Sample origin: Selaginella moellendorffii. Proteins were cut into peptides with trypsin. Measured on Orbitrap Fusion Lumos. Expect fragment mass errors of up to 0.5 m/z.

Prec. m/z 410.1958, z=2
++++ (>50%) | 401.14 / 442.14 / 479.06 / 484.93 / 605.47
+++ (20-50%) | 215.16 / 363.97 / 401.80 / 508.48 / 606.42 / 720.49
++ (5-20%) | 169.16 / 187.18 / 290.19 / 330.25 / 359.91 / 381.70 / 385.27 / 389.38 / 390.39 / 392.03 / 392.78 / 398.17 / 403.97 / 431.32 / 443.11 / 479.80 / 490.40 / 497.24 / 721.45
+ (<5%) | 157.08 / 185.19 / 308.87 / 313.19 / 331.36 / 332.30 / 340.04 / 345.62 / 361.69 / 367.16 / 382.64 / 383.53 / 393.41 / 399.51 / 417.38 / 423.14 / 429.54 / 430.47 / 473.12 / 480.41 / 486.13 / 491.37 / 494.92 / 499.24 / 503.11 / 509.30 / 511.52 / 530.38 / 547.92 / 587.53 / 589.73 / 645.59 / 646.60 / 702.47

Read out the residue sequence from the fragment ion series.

The precursor at m/z 410.1958 with charge 2+ has a neutral mass of 818.377 Da.

y series, reading in from the C-terminus, initial value water plus a proton (19.018):
y2 290.19: +271.17 = a gap, perhaps D + R
y3 389.38: +99.19 = V
y4 490.40: +101.02 = T
y5 605.47: +115.07 = D
y6 720.49: +115.02 = D
Mass difference, last y ion to MH+: 98.89 = V

b series, reading in from the N-terminus, initial value a proton (1.007):
b2 215.16: +214.15 = a gap, perhaps D + V, or L/I + T
b3 330.25: +115.09 = D
b4 431.32: +101.07 = T
b5 530.38: +99.06 = V
Remainder from the last b ion to MH+ minus water: 270.99 = a gap, perhaps D + R

Reading, N- to C-terminus: VDDTV[271.17 Da] (unresolved stretches are given as masses).

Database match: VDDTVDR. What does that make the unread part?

The gap of 271.17 is DR, calculated 271.128.
Total: 818.377 Da calculated, 818.377 Da from the precursor.

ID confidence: high
Peak assignments:
290.19: y_2
389.38: y_3
490.40: y_4
605.47: y_5
720.49: y_6
215.16: b_2
330.25: b_3
431.32: b_4
530.38: b_5
702.47: y_6-H2O
187.18: a_2
401.14: precursor-H2O++
491.37: y_4 iso1
606.42: y_5 iso1
721.45: y_6 iso1